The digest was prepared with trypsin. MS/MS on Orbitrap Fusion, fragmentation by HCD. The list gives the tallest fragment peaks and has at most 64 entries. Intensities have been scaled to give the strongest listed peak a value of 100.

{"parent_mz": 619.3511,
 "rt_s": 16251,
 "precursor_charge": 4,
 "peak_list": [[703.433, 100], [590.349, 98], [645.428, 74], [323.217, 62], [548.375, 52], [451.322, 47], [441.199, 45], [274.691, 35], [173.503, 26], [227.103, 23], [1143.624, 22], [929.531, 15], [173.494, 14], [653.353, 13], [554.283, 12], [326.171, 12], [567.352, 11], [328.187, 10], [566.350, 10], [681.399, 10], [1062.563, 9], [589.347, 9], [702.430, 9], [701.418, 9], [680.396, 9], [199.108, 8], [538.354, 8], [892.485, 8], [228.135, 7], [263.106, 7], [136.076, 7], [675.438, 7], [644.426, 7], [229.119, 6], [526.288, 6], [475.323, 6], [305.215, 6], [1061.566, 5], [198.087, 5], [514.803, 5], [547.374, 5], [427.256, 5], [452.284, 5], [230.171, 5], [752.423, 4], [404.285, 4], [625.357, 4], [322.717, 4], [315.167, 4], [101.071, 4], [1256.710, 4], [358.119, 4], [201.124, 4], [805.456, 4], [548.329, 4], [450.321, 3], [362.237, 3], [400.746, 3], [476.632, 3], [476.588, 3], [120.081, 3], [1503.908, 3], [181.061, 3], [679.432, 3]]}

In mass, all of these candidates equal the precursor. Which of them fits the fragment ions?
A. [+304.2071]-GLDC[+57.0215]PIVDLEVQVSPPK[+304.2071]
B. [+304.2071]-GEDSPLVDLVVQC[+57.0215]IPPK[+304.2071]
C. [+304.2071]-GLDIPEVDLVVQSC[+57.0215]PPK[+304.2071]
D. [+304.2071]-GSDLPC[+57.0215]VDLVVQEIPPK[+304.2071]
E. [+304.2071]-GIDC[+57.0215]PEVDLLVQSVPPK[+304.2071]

C = [+304.2071]-GLDIPEVDLVVQSC[+57.0215]PPK[+304.2071]. Tally of matched b and y ions: 8 for A, 6 for B, 14 for C, 6 for D and 8 for E.

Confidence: firm, 99%
Marked peaks:
  703.433 b4
  590.349 b3
  645.428 y3
  323.217 y3(2+)
  548.375 y2
  451.322 y1
  441.199 PEVD internal
  274.691 y2(2+)
  227.103 PE internal
  1143.624 b8
  929.531 b6
  653.353 PEVDLV internal
  554.283 PEVDL internal
  326.171 DIP internal
  328.187 VDL internal
  199.108 PE-CO internal
  892.485 y5
  228.135 VQ internal
  675.438 a4
  229.119 LD internal
  475.323 b2
  305.215 tag ion
  427.256 VDLV internal
  315.167 VQS internal
  101.071 imm Q
  1256.710 b9
  201.124 LD-CO internal
  805.456 y4
  362.237 b1